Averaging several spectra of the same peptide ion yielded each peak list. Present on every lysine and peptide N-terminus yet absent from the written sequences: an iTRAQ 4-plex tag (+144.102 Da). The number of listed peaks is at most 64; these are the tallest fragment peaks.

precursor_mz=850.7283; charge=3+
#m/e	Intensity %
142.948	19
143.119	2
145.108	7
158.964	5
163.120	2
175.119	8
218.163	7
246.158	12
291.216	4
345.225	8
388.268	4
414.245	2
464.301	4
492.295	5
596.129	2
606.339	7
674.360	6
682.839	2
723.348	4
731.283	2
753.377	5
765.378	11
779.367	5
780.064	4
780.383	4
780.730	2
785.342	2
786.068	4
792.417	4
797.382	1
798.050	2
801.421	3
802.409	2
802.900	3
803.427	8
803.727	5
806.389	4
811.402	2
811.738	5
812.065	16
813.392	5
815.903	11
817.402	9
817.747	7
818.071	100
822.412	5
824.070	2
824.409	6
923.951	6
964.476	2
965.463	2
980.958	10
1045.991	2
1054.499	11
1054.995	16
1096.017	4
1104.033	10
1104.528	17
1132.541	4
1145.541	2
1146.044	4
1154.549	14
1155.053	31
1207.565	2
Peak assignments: 145.108 cleaved tag, 175.119 y(1), 218.163 a(1), 246.158 b(1), 345.225 b(2), 464.301 a(3), 492.295 b(3), 606.339 b(4), 765.378 y(14)-H3PO4²⁺, 779.367 y(7), 780.383 y(7)+i, 815.903 y(15)-H3PO4²⁺, 818.071 precursor-H3PO4³⁺, 822.412 b(6), 965.463 y(9), 980.958 y(18)-H3PO4²⁺, 1054.499 y(19)-H3PO4²⁺, 1054.995 y(19)-H3PO4²⁺+i, 1104.033 y(20)-H3PO4²⁺, 1104.528 y(20)-H3PO4²⁺+i, 1207.565 y(11)
Hits:
1) TVFNSETPS[+79.9663]RQNSVSSNTSQR (confidence 0.65)
2) TVFNSETPSRQNS[+79.9663]VSSNTSQR (confidence 0.15)
3) TVFNSET[+79.9663]PSRQNSVSSNTSQR (confidence 0.10)
Protein match: Target of Myb1 membrane trafficking protein (Tom1, O88746); Protein positions: 168-188; Taxon: Mus musculus

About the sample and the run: Origin (species): Mus musculus. Precursor fragmentation: HCD.